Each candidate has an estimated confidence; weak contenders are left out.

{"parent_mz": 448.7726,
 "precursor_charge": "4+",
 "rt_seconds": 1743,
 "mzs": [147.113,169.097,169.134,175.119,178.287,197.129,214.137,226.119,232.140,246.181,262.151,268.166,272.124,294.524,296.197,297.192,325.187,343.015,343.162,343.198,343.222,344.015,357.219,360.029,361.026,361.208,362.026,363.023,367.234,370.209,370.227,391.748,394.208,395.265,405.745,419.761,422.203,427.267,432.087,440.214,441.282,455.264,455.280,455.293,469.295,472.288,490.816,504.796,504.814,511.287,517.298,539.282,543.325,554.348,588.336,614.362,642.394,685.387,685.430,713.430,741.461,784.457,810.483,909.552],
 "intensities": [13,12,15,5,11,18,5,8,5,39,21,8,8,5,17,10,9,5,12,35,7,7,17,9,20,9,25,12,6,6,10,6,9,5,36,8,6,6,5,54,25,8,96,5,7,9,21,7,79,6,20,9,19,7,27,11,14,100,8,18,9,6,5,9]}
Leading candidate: AGIGINAGRIRALGSPIR
Match confidence: tentative, 60%
Fragment assignments: 175.12 y1+ | 357.22 y7++ | 455.26 y4-NH3+ | 472.29 y4+ | 642.39 y6+ | 713.43 y7+

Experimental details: Organism of origin: Escherichia coli. Recorded for this sample: run type: fraction series; strain: K12; material: affinity pull-down eluate from cell lysate; genotype: SPA-tagged yacL; treatment: anti-FLAG pull-down, bait YacL; extract: sulfo-SDA crosslinked tryptic peptides, peptide size exclusion fraction; fraction: SEC fraction 09. Cleavage enzyme: trypsin. Data were collected on Orbitrap Fusion Lumos.